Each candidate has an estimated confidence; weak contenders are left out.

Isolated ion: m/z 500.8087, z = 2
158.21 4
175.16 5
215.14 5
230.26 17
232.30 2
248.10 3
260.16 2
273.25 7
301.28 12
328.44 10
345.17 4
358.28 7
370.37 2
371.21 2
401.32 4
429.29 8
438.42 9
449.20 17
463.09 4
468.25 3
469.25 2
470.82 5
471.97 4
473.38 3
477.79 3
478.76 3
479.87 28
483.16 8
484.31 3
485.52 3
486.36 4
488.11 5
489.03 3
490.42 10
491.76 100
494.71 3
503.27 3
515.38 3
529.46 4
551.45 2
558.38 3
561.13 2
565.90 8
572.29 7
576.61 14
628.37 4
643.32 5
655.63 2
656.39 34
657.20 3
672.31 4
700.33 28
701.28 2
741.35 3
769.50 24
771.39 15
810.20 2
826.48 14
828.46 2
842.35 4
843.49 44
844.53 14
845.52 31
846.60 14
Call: (tmt)-AGAGK(ac)IGR
P(correct): 80%
Not ruled out: (tmt)-QAGVAIGR (20%)
Precursor neutral mass: 999.603 Da
Ions assigned for the leading candidate:
158.21 4 y1-NH3+
175.16 5 y1+
215.14 5 y2-NH3+
230.26 17 unknown
232.30 2 y2+
248.10 3 unknown
260.16 2 unknown
273.25 7 a1+
301.28 12 b1+
328.44 10 unknown
345.17 4 y3+
358.28 7 b2+
370.37 2 unknown
371.21 2 unknown
401.32 4 a3+
429.29 8 b3+
438.42 9 unknown
449.20 17 unknown
463.09 4 unknown
468.25 3 b4-H2O+
469.25 2 unknown
470.82 5 unknown
471.97 4 unknown
473.38 3 unknown
477.79 3 unknown
478.76 3 unknown
479.87 28 unknown
483.16 8 unknown
484.31 3 unknown
485.52 3 unknown
486.36 4 b4+
488.11 5 unknown
489.03 3 unknown
490.42 10 unknown
491.76 100 parent-H2O++
494.71 3 unknown
503.27 3 unknown
515.38 3 y4+
529.46 4 unknown
551.45 2 unknown
558.38 3 unknown
561.13 2 unknown
565.90 8 unknown
572.29 7 y5+
576.61 14 unknown
628.37 4 a5+
643.32 5 y6+
655.63 2 unknown
656.39 34 b5+
657.20 3 b5+ iso1
672.31 4 unknown
700.33 28 y7+
701.28 2 y7+ iso1
741.35 3 unknown
769.50 24 b6+
771.39 15 unknown
810.20 2 unknown
826.48 14 b7+
828.46 2 unknown
842.35 4 unknown
843.49 44 unknown
844.53 14 unknown
845.52 31 unknown
846.60 14 unknown

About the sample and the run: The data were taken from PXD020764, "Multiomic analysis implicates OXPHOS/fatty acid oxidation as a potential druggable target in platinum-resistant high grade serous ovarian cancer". The sample analysed here came from Homo sapiens. Conditions of this sample: material: cells; health: high grade serous ovarian cancer; extract: acetyl-lysine peptide enrichment (acetylome); multiplexed conditions: cell line pairs (platinum-sensitive and resistant), carboplatin 8 h, 24 h or vehicle, plus bridge channel. Proteins were cut into peptides with trypsin. Instrument: Orbitrap Fusion (fragmentation by CID). Fragments were measured at unit resolution, so match them within 0.5 m/z.